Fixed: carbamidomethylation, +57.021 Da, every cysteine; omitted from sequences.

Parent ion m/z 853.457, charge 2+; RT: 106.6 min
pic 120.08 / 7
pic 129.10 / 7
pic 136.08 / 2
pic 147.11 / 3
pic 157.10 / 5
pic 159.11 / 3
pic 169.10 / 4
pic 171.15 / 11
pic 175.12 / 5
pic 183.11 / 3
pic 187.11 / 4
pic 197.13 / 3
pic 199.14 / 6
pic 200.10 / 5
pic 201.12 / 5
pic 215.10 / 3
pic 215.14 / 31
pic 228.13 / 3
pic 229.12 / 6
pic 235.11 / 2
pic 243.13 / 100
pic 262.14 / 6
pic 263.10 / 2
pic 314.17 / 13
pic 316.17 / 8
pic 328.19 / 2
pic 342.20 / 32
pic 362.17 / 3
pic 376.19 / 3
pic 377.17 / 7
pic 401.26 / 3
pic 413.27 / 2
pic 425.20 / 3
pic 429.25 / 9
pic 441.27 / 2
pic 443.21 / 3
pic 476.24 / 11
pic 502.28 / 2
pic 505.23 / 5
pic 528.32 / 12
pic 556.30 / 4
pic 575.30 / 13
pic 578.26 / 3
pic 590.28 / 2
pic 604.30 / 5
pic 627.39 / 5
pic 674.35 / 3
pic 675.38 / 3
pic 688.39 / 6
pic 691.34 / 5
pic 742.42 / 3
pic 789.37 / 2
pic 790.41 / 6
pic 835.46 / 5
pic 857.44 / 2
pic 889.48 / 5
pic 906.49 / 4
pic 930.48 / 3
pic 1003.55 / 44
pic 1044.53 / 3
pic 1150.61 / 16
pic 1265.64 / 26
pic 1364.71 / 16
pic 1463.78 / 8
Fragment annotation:
b2	243.13
y9	1003.55
b3	342.20
a2	215.14
y11	1265.64
y10	1150.61
y12	1364.71
internal VVD	314.17
y5	575.30
internal PAFIV	528.32
y4	476.24
internal VV-28	171.15
internal PAFI	429.25
y13	1463.78
internal FPA	316.17
y3	377.17
y1-18	129.10
imm(F)	120.08
internal EV	229.12
y2	262.14
internal VV	199.14
y6	688.39
internal PAFIVV	627.39
y7	835.46
internal EV-28	201.12
internal VD-28	187.11
internal PA	169.10
y8	906.49
b5	556.30
internal VDF	362.17
y1	147.11
internal EVVD	443.21
internal VD	215.10
y12-17^2+	674.35
y9^2+	502.28
a4	413.27
internal DF-28	235.11
internal EVV	328.19
internal DF	263.10
b4	441.27
Peptide call: IEVVDFPAFIVVDDK (almost certain, 99%)
Modified residues: none
Formula: C81H124N16O24
Matched intensity: 84%
Bond coverage: 13 of 14
Protein: Fumarate hydratase class I (fumB, Q1D7K8)
Protein positions: 538-552
Precursor neutral mass: 1704.899 Da
Residues whose order the peaks leave open: I1-E2

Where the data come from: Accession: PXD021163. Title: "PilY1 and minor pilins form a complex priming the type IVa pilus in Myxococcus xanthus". The sample is from Myxococcus xanthus DK 1622. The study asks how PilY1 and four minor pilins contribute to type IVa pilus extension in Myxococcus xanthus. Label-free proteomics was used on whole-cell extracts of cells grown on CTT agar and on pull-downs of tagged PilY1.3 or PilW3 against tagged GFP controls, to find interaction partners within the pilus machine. Protease used: trypsin. The data come from Q Exactive.